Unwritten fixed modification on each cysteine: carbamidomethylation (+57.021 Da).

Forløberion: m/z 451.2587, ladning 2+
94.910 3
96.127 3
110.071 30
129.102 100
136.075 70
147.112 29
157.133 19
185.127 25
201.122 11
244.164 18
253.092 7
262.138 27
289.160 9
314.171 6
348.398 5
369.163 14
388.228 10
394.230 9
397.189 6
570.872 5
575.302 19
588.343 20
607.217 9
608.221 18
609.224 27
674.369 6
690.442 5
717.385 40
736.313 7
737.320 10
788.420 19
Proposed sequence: IAESLVNR (99%)
Modifications: none
Elemental formula: C38H68N12O13
Error: -0.0 ppm
Share of listed intensity explained: 25%
Backbone bonds with an ion: 5 of 7
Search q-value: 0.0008
Precursor neutral mass: 900.503 Da
Ions assigned: 289.160 -> y2 +NR; 388.228 -> y3 +V; 588.343 -> y5 +SL; 717.385 -> y6 +E; 788.420 -> y7 +A; 185.127 -> b2 +IA; 314.171 -> b3 +E; 157.133 -> a2

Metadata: The sample material stems from Mycolicibacterium smegmatis. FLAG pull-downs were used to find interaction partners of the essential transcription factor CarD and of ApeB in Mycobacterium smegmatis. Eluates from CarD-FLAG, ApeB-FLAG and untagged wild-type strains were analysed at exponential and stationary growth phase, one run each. Conditions of this sample: material: cells; genotype: wild type (untagged); time: stationary phase (24 h); medium: Middlebrook 7H9 with 0.2% glycerol and 0.05% Tween 80; extract: anti-FLAG immunoprecipitation eluate. Protease for the digest: trypsin. Setup: Orbitrap Fusion Lumos, HCD.